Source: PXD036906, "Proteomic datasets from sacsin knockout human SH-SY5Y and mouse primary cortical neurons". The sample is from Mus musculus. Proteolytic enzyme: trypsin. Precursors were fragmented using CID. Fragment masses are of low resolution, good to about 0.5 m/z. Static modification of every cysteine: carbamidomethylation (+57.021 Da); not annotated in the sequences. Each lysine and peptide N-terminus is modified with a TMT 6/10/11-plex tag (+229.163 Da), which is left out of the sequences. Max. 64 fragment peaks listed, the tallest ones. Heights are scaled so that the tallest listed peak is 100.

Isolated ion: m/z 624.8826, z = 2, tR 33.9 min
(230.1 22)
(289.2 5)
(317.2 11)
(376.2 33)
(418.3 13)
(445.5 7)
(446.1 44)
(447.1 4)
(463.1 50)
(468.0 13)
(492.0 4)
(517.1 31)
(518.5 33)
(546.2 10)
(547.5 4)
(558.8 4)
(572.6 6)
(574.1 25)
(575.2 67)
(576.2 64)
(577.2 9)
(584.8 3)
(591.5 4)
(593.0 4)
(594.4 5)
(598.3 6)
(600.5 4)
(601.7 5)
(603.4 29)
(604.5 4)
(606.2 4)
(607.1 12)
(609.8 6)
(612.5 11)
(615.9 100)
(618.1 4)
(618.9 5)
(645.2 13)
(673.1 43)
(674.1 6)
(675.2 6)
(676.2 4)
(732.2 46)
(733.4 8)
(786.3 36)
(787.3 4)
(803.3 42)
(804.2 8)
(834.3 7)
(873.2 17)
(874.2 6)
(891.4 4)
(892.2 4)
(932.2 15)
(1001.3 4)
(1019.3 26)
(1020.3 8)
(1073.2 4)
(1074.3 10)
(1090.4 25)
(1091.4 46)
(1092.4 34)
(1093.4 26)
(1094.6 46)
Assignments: 376.2 [y(1) +K], 463.1 [y(2) +S], 675.2 [y(4) +VI], 732.2 [y(5) +G], 803.3 [y(6) +A], 932.2 [y(7) +E], 317.2 [b(1) +S], 446.1 [b(2) +E], 517.1 [b(3) +A], 574.1 [b(4) +G], 673.1 [b(5) +V], 786.3 [b(6) +I], 873.2 [b(7) +S], 546.2 [a(4)], 645.2 [a(5)], 615.9 [p-H2O++], 447.1 [b(2) iso1], 674.1 [b(5) iso1], 733.4 [y(5) iso1], 787.3 [b(6) iso1], 804.2 [y(6) iso1], 874.2 [b(7) iso1]
Putative IDs:
1. SEAGVISK | 0.99
Calculated mass: 1247.7491 Da; Precursor error: +1.2 ppm; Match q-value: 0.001; Protein: AP-3 complex subunit beta-1 (Ap3b1, Q9Z1T1); Taxon: Mus musculus; Observed mass: 1247.751 Da